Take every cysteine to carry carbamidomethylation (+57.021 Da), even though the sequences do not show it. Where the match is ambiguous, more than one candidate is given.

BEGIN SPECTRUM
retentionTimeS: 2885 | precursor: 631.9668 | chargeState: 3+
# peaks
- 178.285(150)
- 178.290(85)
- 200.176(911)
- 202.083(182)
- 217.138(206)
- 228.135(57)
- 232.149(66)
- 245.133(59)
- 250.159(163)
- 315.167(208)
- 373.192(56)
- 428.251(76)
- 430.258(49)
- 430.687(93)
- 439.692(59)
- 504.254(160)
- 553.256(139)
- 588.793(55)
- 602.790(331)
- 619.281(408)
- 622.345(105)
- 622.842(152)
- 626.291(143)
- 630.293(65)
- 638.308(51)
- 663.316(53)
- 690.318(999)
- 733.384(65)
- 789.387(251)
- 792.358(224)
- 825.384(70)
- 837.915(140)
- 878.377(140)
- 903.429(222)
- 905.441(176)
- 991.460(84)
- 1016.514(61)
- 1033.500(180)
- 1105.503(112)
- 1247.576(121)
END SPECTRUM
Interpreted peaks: 504.254 -> y5; 619.281 -> y6 +D; 690.318 -> y7 +A; 789.387 -> y8 +V; 903.429 -> y9 +N; 1016.514 -> y10 +L; 825.384 -> y15^2; 245.133 -> b2 +MI; 373.192 -> b3 +Q; 630.293 -> b5 +EQ; 878.377 -> b7 +TM(ox); 991.460 -> b8 +L; 1105.503 -> b9 +N; 1247.576 -> y12-NH3; 217.138 -> a2; 626.291 -> precursor-NH3^3; 202.083 -> int(NS); 228.135 -> int(LN)
Sequence: MIQEQTM(ox)LNVADNSGAR
Conf.: 0.99
Calculated mass: 1892.8720 Da
Matched intensity: 49%
Bond coverage: 9 of 16
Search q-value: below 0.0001
Organism: Escherichia coli
Measured neutral mass: 1892.879 Da
Order not fixed by the main ion series: M1-I2, E4-Q5, T6-M7, N13-R17

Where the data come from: The material is from Escherichia coli. Sample conditions: fraction: peptide SEC fraction 10. Protein digestion was performed with trypsin. The peptide ions were fragmented by HCD; the mass spectrometer was Orbitrap Fusion Lumos.